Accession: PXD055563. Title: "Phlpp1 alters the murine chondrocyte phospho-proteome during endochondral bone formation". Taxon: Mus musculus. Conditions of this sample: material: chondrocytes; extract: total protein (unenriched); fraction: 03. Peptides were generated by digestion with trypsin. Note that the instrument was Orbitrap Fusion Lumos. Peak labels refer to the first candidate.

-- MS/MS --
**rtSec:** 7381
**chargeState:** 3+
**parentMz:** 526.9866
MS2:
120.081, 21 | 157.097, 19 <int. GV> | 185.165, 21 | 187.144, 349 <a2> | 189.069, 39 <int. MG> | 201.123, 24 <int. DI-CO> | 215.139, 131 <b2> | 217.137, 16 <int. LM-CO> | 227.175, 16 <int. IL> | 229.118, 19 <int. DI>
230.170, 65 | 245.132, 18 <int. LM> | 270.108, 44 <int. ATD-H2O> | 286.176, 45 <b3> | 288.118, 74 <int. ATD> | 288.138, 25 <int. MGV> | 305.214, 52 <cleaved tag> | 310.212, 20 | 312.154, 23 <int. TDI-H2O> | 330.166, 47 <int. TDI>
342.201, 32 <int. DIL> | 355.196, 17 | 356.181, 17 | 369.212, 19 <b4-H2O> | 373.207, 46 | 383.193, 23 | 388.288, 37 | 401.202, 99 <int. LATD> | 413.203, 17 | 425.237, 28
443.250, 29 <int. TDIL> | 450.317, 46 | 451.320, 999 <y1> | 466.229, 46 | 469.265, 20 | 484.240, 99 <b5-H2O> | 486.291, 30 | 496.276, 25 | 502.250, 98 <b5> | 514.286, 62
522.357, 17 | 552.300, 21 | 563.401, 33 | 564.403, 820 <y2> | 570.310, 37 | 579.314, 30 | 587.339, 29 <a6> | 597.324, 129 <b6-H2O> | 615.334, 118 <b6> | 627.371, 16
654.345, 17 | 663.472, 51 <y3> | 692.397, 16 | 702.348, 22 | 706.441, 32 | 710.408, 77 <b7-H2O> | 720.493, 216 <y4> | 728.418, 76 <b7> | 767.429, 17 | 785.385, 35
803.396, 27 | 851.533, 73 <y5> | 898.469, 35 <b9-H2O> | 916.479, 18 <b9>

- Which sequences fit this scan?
  TLATDILMGVLK(tmtpro) - 0.99

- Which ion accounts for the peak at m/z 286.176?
  Ion b3 is the peak at m/z 286.176: the first 3 residues (TLA), charge 1+.